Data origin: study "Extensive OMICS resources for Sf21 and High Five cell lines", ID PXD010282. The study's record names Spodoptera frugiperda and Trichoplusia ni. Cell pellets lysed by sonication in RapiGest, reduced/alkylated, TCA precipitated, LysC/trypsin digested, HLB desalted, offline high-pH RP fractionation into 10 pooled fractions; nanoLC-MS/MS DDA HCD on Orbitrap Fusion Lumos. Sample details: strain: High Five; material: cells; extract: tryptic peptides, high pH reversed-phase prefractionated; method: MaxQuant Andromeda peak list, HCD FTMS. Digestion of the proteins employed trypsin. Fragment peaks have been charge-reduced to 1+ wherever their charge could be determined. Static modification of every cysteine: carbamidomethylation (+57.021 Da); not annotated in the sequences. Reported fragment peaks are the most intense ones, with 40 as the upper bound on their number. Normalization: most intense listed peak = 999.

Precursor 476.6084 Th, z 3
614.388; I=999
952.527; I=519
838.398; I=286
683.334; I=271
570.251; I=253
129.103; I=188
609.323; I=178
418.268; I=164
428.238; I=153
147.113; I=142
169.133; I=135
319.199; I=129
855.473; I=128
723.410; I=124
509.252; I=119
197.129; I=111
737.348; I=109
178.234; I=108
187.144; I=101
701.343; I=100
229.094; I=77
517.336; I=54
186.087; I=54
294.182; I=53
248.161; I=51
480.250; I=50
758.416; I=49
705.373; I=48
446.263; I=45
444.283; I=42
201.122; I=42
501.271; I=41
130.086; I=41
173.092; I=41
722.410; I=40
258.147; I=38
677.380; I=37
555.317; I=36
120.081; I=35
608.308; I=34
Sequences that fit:
1) EASGKDLLPVVTAK (prob. 90%)
Modified residues: none; Formula: C63H110N16O21; Precursor error: +0.2 ppm; Intensity explained: 52%; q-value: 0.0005; Protein match: Coatomer subunit alpha (LOC113495443, A0A7E5VNQ1); Location: 1002-1015; Species: Trichoplusia ni; Neutral mass: 1426.803 Da
Fragment ions: 129.103 (y1-H2O) | 130.086 (y1-NH3) | 147.113 (y1) | 169.133 (int. PV-CO) | 173.092 (a2) | 197.129 (int. PV) | 201.122 (y2-NH3) | 319.199 (y3) | 418.268 (y4) | 517.336 (y5) | 555.317 (b11++) | 570.251 (b6-H2O) | 614.388 (y6) | 683.334 (b7-H2O) | 701.343 (b7)